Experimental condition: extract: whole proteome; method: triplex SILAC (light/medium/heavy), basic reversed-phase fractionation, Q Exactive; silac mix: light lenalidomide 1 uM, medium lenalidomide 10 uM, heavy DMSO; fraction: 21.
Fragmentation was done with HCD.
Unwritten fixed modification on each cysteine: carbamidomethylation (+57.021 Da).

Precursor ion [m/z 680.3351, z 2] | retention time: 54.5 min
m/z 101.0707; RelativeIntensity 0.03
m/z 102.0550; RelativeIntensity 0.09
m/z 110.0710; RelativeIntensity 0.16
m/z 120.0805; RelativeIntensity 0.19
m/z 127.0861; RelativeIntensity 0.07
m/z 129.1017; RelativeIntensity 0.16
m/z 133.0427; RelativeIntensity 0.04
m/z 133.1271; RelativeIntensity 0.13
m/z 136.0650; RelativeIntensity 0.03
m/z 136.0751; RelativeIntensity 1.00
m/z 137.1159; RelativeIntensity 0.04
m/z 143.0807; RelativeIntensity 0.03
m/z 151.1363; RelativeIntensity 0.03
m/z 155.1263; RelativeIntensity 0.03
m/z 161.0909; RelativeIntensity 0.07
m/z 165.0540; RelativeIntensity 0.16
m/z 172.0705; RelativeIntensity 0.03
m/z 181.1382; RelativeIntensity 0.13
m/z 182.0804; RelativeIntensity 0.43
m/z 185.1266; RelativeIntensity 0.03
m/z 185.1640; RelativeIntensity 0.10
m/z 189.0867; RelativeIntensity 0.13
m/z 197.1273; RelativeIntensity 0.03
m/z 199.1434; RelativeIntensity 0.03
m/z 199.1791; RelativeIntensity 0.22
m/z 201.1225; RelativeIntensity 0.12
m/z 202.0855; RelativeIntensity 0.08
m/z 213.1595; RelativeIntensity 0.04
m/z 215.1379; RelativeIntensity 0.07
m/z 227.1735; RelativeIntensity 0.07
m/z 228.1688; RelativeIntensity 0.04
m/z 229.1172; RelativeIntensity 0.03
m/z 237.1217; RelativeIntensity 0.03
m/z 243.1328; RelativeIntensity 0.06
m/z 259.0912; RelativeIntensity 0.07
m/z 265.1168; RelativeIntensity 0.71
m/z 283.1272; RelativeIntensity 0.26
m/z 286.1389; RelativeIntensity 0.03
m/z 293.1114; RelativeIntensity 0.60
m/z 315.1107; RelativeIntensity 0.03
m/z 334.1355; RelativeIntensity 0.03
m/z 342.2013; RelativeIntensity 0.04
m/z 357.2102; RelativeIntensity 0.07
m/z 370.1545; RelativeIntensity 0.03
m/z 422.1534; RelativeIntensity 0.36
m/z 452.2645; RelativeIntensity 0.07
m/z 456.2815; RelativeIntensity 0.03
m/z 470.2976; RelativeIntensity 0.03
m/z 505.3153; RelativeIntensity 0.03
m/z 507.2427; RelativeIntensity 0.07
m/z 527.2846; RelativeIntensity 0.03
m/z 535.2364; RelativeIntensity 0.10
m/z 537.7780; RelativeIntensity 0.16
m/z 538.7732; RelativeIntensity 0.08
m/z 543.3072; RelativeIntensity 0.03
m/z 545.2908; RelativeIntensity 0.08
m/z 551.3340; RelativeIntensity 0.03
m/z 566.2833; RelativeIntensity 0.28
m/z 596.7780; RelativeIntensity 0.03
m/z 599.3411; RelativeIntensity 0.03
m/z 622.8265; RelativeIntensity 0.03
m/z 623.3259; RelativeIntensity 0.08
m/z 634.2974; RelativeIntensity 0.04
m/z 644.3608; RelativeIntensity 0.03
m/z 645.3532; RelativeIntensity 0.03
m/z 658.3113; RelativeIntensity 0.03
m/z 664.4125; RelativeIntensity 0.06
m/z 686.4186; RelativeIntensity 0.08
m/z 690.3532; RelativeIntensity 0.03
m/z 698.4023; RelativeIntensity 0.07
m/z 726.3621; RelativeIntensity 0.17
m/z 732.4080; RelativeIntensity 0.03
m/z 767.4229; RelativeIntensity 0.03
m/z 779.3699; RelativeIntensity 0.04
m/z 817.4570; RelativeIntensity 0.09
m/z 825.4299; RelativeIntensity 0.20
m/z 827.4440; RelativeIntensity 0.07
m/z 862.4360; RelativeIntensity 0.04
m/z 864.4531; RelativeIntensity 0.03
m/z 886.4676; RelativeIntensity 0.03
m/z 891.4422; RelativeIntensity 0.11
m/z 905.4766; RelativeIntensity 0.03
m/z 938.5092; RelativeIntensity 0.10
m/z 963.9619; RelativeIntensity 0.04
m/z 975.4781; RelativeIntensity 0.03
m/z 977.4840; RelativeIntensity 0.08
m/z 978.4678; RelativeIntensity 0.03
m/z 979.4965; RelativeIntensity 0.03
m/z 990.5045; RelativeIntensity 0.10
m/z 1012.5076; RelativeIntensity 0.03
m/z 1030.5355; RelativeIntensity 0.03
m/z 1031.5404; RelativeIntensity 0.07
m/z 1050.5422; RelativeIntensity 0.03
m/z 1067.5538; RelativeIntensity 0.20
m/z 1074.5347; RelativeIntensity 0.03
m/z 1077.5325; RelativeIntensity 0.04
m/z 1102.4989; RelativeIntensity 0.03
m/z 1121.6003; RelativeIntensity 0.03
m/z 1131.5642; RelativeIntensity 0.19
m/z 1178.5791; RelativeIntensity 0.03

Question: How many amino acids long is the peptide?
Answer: The peptide has 11 residues.

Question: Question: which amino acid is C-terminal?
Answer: That is tyrosine (Y).

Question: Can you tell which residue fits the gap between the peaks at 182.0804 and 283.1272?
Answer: Peak-to-peak difference 101.0468; matches threonine (T), residue mass 101.0477.

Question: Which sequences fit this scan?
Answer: YEEIVKEVSTY (prob. 99%)

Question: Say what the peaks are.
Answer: imm E 102.0550, imm Y 136.0751, internal ST-CO 161.0909, y1 182.0804, internal IV-CO 185.1640, internal ST 189.0867, internal EV-CO 201.1225, internal IV 213.1595, internal EI-CO 215.1379, internal VK 228.1688, internal EV 229.1172, internal EI 243.1328, internal EE 259.0912, a2 265.1168, y2 283.1272, b2 293.1114, internal EIV 342.2013, internal VKE 357.2102, y3 370.1545, b3 422.1534, internal VKEV 456.2815, internal EIVK 470.2976, a4 507.2427, b4 535.2364, b5 634.2974, y6 726.3621, y7 825.4299, b7 891.4422, y8 938.5092, b8 990.5045, y9-NH3 1050.5422, y9 1067.5538, b9 1077.5325, b10 1178.5791

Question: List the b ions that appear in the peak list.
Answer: b2, b3, b4, b5, b7, b8, b9 and b10.

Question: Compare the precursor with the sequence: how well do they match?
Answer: Using the theoretical m/z of 680.3376, one obtains an error of -3.6 ppm.

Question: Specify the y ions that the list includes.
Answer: y1, y2, y3, y6, y7, y8 and y9.

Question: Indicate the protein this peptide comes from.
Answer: Elongation factor 1-alpha 1 (EEF1A1, P68104), residues 167 to 177 (shared; other genes: 1).